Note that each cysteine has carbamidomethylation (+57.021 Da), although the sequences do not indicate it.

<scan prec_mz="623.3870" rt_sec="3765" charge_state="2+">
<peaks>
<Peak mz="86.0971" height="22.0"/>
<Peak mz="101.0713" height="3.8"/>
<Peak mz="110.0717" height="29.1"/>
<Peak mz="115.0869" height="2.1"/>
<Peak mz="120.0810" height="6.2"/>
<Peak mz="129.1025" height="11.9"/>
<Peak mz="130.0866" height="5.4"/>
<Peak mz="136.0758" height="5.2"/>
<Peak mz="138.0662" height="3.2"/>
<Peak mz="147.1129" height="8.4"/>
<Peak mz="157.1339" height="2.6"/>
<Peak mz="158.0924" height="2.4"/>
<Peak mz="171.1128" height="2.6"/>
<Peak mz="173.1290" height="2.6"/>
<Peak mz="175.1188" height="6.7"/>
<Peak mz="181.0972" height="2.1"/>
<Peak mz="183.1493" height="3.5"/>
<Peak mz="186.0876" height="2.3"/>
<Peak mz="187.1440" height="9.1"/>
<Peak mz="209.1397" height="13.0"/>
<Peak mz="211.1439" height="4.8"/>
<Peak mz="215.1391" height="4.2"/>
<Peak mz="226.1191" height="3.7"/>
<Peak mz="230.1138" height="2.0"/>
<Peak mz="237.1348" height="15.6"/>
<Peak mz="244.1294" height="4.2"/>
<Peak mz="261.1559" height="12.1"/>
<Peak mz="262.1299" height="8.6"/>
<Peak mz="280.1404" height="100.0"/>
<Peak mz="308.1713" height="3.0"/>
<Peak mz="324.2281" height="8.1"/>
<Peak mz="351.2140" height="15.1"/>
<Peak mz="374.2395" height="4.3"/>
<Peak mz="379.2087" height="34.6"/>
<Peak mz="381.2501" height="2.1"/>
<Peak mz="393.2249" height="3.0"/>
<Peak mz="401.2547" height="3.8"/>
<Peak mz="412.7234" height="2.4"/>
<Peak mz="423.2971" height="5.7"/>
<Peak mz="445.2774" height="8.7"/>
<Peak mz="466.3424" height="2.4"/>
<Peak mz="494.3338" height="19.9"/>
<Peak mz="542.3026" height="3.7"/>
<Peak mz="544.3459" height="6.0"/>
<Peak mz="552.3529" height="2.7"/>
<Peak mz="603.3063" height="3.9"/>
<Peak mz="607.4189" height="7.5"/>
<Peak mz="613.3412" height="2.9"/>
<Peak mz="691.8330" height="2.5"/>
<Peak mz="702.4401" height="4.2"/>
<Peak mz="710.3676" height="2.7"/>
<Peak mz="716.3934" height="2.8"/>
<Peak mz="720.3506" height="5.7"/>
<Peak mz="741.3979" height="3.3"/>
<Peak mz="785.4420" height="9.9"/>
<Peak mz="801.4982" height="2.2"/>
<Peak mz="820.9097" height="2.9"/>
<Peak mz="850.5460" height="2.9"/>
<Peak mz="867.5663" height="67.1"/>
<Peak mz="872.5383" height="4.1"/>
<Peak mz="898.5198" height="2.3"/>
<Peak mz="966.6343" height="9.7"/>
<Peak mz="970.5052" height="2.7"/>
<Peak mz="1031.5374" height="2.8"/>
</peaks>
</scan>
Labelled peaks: [(147.1129, "y(1) +K"), (261.1559, "y(2) +N"), (374.2395, "y(3) +I"), (445.2774, "y(4) +A"), (544.3459, "y(5) +V"), (867.5663, "y(8) +PLI"), (966.6343, "y(9) +V"), (552.3529, "y(10)^2 +H"), (280.1404, "b(3) +AAH"), (379.2087, "b(4) +V"), (801.4982, "b(8)"), (401.2547, "b(8)^2"), (872.5383, "b(9) +A"), (129.1025, "y(1)-H2O"), (130.0866, "y(1)-NH3"), (244.1294, "y(2)-NH3"), (850.5460, "y(8)-NH3"), (262.1299, "b(3)-H2O"), (115.0869, "a(2)"), (351.2140, "a(4)"), (171.1128, "int VA"), (183.1493, "int PL-CO"), (209.1397, "int HV-CO"), (211.1439, "int PL"), (237.1348, "int HV"), (308.1713, "int AHV"), (324.2281, "int PLI"), (423.2971, "int VPLI"), (494.3338, "int PLIVA"), (607.4189, "int PLIVAI"), (86.0971, "immonium L/I"), (110.0717, "immonium H")]
Best candidate: AAHVPLIVAINK (99%)
Molecular formula: C58H100N16O14; Monoisotopic mass: 1244.7605 Da; Mass error: -0.8 ppm; Share of listed intensity explained: 79%; Cleavages seen: 8 of 11; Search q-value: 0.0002; Measured neutral mass: 1244.759 Da; Order taken from the database: P5-I7

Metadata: Organism(s): Methylocystis hydrogenophila. Recorded for this sample: strain: SC2; material: cells. Digested with trypsin. MS/MS acquired on Q Exactive.